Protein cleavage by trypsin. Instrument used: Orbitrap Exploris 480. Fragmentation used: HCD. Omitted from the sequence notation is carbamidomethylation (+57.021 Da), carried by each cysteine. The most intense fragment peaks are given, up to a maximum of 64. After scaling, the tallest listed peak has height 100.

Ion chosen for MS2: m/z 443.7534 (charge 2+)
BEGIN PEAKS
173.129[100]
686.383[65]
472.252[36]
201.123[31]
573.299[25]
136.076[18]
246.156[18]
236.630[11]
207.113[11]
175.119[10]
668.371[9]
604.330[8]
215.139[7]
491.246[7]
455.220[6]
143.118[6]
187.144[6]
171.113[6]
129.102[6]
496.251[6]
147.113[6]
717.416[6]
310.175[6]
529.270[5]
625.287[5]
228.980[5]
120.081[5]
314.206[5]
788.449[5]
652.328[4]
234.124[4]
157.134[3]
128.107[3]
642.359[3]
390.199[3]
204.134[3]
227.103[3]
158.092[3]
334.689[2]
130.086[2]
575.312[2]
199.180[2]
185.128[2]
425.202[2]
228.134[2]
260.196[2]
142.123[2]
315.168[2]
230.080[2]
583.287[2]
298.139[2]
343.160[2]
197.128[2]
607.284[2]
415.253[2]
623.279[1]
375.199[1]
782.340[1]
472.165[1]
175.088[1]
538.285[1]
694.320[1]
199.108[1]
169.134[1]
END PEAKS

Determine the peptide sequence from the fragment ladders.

The 2+ precursor at m/z 443.7534 corresponds to a neutral mass of 885.492 Da.

y series, read from the C-terminus, starting from water plus a proton (19.018):
y1 175.119: +156.101 = R
y2 246.156: +71.037 = A
y3 375.199: +129.043 = E
y4 472.252: +97.053 = P
y5 573.299: +101.047 = T
y6 686.383: +113.084 = L/I
End of the y ladder to MH+: 200.12 = a gap (could be L/I + S, or T + V, in either order)

We read the b series from the N-terminus, starting from a proton (1.007):
b2 201.123: +200.116 = a gap (could be L/I + S, or T + V, in either order)
b3 314.206: +113.083 = L/I
b4 415.253: +101.047 = T

Sequence with mass gaps: [200.116]LTPEAR. I and L are not distinguished.

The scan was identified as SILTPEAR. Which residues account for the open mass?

Gap 200.116 -> SI (200.116)
Its calculated mass is 885.492 Da, and the precursor gives 885.492.

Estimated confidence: 99%
Ions assigned: y1 at 175.119 | y2 at 246.156 | y3 at 375.199 | y4 at 472.252 | y4^2 at 236.630 | y5 at 573.299 | y6 at 686.383 | b2 at 201.123 | b3 at 314.206 | b4 at 415.253 | y1-17 at 158.092 | y4-17 at 455.220 | y6-18 at 668.371 | y6-18^2 at 334.689 | a2 at 173.129 | int TP-28 at 171.113 | int LT-28 at 187.144 | int LT-18 at 197.128 | int TP at 199.108 | int LT at 215.139 | int PE at 227.103 | int PEA at 298.139